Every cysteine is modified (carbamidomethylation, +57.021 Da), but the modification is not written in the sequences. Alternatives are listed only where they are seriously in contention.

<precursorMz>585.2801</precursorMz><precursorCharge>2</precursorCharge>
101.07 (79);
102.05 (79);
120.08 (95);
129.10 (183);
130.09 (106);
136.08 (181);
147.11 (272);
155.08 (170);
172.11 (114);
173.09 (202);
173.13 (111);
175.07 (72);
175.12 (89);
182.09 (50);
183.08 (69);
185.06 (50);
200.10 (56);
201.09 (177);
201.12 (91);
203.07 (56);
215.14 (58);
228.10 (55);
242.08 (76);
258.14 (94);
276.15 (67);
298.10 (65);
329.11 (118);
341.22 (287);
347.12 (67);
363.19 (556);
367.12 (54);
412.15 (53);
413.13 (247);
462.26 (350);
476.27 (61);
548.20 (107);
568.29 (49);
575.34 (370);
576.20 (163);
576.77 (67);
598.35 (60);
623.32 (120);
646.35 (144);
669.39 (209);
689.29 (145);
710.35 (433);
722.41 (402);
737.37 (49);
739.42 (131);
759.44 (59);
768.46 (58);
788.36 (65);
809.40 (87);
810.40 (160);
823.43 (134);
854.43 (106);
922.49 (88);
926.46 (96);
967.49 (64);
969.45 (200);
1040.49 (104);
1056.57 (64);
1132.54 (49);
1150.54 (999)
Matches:
  DSGSLSSLM[Oxidation]TR (90%)
Molecular formula: C45H80N14O20S | Calculated monoisotopic mass: 1168.5394 Da | Precursor error: +5.3 ppm | Bond coverage: 5 of 10 | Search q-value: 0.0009 | Observed mass: 1168.546 Da | Residues whose order the peaks leave open: D1-S2, G3-S4, S7-T10
Fragment annotation: 710.35 [y6], 646.35 [y6-CH4SO], 823.43 [y7], 623.32 [y5], 329.11 [b4-H2O], 175.12 [y1], 242.08 [b3-H2O], 175.07 [a2], 347.12 [b4], 967.49 [y9], 759.44 [y7-CH4SO], 203.07 [b2], 185.06 [b2-H2O]

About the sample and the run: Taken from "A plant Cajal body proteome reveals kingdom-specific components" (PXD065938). Organism: Nicotiana benthamiana. Sample conditions: material: leaf nuclear fractions and isolated Cajal bodies; extract: fluorescence-activated sorted nuclei and particles, crosslink reversed; method: label-free, Orbitrap Exploris 480, top20 HCD; pooled peak list. The digestion used trypsin. Where isotope peaks gave a fragment's charge, it was converted to its singly charged m/z.